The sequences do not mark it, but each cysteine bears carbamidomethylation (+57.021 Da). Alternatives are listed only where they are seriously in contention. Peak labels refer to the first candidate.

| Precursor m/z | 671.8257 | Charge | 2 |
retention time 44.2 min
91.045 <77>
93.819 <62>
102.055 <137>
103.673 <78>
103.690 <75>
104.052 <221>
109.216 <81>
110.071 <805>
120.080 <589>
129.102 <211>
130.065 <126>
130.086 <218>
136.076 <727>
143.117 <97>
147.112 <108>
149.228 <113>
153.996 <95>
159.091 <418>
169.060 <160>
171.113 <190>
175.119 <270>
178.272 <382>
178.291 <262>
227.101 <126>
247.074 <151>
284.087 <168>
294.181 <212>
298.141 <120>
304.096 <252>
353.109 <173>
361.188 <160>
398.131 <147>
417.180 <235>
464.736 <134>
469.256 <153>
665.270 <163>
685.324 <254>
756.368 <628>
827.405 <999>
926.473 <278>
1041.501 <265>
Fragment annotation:
  175.119 y1
  469.256 y3
  685.324 y5
  756.368 y6
  827.405 y7
  926.473 y8
  1041.501 y9
  171.113 b2
  417.180 b4
  143.117 a2
  247.074 MD internal
  304.096 GMD internal
  102.055 imm(E)
  104.052 imm(M)
  120.080 imm(F)
Shortlist:
1. IGMDVAASEFFR	0.99
Calculated monoisotopic mass: 1341.6387 Da
Cleavages seen: 8 of 11
Source protein: Alpha-enolase (ENO1, P06733)
Organism: Homo sapiens
Observed mass: 1341.637 Da
Peptide ends: one end was not made by the enzyme

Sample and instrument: Sample source (organism): Homo sapiens. Conditions of this sample: material: conditioned medium; strain: follower subpopulation. The digest was prepared with trypsin. Fragment spectra were generated by HCD and measured on Thermo Orbitrap Fusion Lumos Tribrid.